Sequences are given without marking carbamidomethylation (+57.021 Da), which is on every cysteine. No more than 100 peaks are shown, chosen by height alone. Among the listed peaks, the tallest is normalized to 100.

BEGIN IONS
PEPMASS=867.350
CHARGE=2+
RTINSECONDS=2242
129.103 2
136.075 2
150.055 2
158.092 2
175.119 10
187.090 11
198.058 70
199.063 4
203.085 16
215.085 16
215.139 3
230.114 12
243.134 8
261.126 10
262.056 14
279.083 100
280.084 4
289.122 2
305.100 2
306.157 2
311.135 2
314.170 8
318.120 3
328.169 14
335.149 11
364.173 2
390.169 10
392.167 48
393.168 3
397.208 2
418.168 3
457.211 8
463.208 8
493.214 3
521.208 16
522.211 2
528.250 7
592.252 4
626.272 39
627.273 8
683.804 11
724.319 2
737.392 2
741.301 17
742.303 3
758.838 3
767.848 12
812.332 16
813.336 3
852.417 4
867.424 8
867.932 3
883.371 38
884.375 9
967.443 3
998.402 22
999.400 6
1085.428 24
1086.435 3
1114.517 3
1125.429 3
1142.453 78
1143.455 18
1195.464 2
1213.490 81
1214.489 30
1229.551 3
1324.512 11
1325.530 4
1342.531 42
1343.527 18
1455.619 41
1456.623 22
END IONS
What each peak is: 175.119 [y1 +R], 335.149 [y2 +C], 463.208 [y3 +Q], 626.272 [y4 +Y], 741.301 [y5 +D], 812.332 [y6 +A], 883.371 [y7 +A], 998.402 [y8 +D], 1085.428 [y9 +S], 1142.453 [y10 +G], 1213.490 [y11 +A], 1342.531 [y12 +E], 1455.619 [y13 +L], 279.083 [b2 +MM[Oxidation]], 392.167 [b3 +L], 521.208 [b4 +E], 592.252 [b5 +A], 158.092 [y1-NH3], 318.120 [y2-NH3], 1125.429 [y10-NH3], 1324.512 [y12-H2O], 215.085 [b2-CH4SO], 328.169 [b3-CH4SO], 457.211 [b4-CH4SO], 528.250 [b5-CH4SO], 364.173 [a3], 493.214 [a4], 215.139 [int. LE-CO], 243.134 [int. LE], 261.126 [int. M[Oxidation]L], 314.170 [int. LEA], 390.169 [int. M[Oxidation]LE], 136.075 [Imm-Y], 280.084 [b2 iso1], 393.168 [b3 iso1], 522.211 [b4 iso1], 627.273 [y4 iso1], 742.303 [y5 iso1], 813.336 [y6 iso1], 884.375 [y7 iso1], 999.400 [y8 iso1], 1086.435 [y9 iso1], 1143.455 [y10 iso1], 1214.489 [y11 iso1], 1343.527 [y12 iso1], 1456.623 [y13 iso1]
Candidate sequences: {"MM[Oxidation]LEAGSDAADYQCR": 0.85, "M[Oxidation]MLEAGSDAADYQCR": 0.15}
Same sequence; the site is what is uncertain.
Modified residues: oxidation on M2; Monoisotopic mass: 1732.6855 Da; Protein: Patatin-like phospholipase family protein (MXAN_4295, Q1D4F3); Location: 282-296; Order not fixed by the main ion series: M1-M2

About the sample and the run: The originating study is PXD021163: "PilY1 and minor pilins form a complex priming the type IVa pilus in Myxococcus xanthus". The sample under study is from Myxococcus xanthus DK 1622. The sample: strain: DK1622 derivative. Proteins were subjected to digestion with trypsin. Instrument used: Q Exactive.